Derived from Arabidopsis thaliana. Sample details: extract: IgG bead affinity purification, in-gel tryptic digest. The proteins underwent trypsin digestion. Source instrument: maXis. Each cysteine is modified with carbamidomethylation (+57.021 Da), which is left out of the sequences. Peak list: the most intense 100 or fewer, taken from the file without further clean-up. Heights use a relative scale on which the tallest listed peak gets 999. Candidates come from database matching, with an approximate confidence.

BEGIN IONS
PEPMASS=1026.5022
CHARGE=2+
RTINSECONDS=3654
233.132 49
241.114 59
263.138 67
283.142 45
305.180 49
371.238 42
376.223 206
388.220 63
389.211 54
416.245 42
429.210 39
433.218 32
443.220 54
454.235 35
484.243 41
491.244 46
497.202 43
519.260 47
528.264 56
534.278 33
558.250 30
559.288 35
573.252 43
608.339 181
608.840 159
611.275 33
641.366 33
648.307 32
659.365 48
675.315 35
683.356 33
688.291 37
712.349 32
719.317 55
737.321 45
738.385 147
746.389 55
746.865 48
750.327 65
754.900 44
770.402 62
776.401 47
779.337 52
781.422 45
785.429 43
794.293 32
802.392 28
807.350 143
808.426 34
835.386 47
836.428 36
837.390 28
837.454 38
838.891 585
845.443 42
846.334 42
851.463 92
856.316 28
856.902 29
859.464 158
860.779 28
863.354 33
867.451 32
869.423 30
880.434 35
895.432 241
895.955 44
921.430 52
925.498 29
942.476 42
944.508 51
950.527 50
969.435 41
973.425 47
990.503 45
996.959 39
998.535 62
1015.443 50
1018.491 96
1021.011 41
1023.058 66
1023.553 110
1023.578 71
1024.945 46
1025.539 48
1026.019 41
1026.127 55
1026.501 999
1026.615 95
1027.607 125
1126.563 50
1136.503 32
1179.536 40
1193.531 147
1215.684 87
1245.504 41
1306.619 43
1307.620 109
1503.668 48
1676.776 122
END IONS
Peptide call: YVLPSWLGESIGSGDGESAK, probable
Modifications: none; Molecular formula: C91H138N22O32; Monoisotopic mass: 2050.9848 Da; Intensity explained: 40%; Bonds covered: 9 of 19; Observed mass: 2050.990 Da; Residues whose order the peaks leave open: Y1-V2, P4-W6, E9-I11, S13-D15, G16-E17, S18-K20
Peak labels:
ion	m/z
b2	263.138
y3	305.180
b3	376.223
y5	491.244
b6	746.389
y8	750.327
y9	807.350
y17²⁺	838.891
b7	859.464
y18²⁺	895.432
p²⁺	1026.501
y12	1136.503
y13	1193.531
y14	1306.619
y17	1676.776